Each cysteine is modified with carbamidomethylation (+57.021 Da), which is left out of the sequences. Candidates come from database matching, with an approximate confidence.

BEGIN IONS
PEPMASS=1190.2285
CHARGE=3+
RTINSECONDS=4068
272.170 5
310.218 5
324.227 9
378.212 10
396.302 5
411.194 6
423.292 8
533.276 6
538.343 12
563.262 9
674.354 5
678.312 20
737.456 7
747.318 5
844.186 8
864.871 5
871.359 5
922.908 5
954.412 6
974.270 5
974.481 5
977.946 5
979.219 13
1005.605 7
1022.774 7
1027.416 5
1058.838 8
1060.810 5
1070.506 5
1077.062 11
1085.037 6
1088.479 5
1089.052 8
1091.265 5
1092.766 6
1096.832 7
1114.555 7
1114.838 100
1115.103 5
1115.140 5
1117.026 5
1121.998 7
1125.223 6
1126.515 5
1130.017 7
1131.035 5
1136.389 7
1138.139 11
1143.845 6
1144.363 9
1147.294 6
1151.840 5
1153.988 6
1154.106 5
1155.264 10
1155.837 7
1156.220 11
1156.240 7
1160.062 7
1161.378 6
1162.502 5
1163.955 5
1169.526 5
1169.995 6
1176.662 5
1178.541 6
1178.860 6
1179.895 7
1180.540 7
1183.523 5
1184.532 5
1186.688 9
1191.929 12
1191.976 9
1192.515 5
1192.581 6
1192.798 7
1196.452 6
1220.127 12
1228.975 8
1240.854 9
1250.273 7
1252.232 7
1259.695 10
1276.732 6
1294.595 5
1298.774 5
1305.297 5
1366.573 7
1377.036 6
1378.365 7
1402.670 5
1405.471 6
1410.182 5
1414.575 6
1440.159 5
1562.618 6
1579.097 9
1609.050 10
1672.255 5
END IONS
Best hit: LLPVGGSLEDEFDLELIEEDPSSEEGRQELSH
Confidence: low, 60%
Other possibilities: anything else (low, 40%)
Measured neutral mass: 3567.664 Da
Ion assignments: 678.312 = y12++, 864.871 = y15++, 977.946 = y17++, 1294.595 = y22++, 1114.838 = y30+++, 324.227 = b3, 423.292 = b4, 737.456 = b8

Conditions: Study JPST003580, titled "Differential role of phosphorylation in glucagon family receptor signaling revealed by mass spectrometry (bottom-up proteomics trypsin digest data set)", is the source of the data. Sample origin: Homo sapiens. Experimental condition: strain: FreeStyle 293-F; material: cells; treatment: vehicle (DMSO); time: 10 min. Protease: trypsin.